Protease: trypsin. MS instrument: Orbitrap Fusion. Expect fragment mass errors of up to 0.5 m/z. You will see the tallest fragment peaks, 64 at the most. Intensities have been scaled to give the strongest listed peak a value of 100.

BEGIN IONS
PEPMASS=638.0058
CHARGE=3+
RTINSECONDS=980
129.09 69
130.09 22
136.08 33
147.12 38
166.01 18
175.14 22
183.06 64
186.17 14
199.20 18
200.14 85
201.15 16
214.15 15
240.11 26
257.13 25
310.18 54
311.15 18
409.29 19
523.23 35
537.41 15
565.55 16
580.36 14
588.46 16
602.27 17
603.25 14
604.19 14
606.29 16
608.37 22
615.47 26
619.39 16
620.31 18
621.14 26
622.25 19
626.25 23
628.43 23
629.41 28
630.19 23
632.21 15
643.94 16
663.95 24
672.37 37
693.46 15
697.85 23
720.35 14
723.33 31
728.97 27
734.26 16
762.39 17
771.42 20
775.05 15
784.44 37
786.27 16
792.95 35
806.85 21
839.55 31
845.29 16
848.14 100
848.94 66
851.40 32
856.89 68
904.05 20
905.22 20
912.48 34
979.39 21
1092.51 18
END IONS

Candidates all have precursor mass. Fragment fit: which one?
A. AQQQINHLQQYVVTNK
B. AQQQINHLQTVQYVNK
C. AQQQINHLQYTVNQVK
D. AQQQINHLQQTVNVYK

Final answer: D, AQQQINHLQQTVNVYK. Matched ions (b and y): 11 for A, 11 for B, 10 for C and 15 for D.

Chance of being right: 99%
Ions assigned:
129.09 → y1-H2O
136.08 → immonium Y
147.12 → y1
183.06 → b2-NH3
200.14 → b2
310.18 → y2
409.29 → y3
523.23 → y4
615.47 → y10²⁺
632.21 → precursor-H2O³⁺
672.37 → y11²⁺
723.33 → y6
728.97 → y12²⁺
792.95 → y13²⁺
851.40 → y7
856.89 → y14²⁺
979.39 → y8
1092.51 → y9